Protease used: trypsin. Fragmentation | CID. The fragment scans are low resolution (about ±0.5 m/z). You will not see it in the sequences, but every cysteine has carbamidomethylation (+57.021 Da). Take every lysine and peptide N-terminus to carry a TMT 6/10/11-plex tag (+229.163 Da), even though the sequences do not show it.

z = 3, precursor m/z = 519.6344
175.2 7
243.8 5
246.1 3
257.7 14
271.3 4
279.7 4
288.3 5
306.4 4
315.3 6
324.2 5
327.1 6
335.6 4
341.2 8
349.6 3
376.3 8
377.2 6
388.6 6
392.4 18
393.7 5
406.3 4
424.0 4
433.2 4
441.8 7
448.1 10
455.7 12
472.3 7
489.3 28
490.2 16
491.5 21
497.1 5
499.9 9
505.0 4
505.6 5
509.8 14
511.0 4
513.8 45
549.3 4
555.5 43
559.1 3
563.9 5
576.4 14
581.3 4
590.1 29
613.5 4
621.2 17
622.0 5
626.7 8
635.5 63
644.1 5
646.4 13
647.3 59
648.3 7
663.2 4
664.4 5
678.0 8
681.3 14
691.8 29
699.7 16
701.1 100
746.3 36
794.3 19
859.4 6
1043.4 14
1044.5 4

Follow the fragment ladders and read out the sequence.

Taking the precursor at m/z 519.6344 with its charge of 3+, we get a neutral mass of 1555.881 Da.

For the y series, read from the C-terminus and start from water plus a proton (19.018):
y1 175.2: +156.2 = R
y2 288.3: +113.1 = L/I
y3 448.1: +159.8 = C(+57.02)
y4 576.4: +128.3 = Q
y5 647.3: +70.9 = A
y6 746.3: +99.0 = V
y7 859.4: +113.1 = L/I
y9 1043.4: +184.0 = a gap consistent with A + L/I, or P + S
Gap between the last y ion and the whole peptide (MH+): 513.5 = a gap consistent with F + H, or H + M(+15.99), or Q + R, after taking off the terminal +229.16

What the steps support is (513.5 Da)(184.0 Da)LVAQCLR; they leave the rest open. Any L could be I.

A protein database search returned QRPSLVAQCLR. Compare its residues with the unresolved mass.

513.5 Da is [TMT6plex]-QR, whose residues add up to 513.323.
184.0 Da is PS, whose residues add up to 184.085.
Peptide mass: 1555.882 Da (calculated).

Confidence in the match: 99%
Explained peaks: 175.2 = y1, 257.7 = b2(2+), 288.3 = y2, 324.2 = y5(2+), 406.3 = b5(2+), 448.1 = y3, 455.7 = b6(2+), 491.5 = b7(2+), 513.8 = prec-H2O(3+), 555.5 = b8(2+), 576.4 = y4, 635.5 = b9(2+), 647.3 = y5, 648.3 = y5 iso1, 681.3 = b4-NH3, 691.8 = b10(2+), 746.3 = y6, 859.4 = y7, 1043.4 = y9, 1044.5 = y9 iso1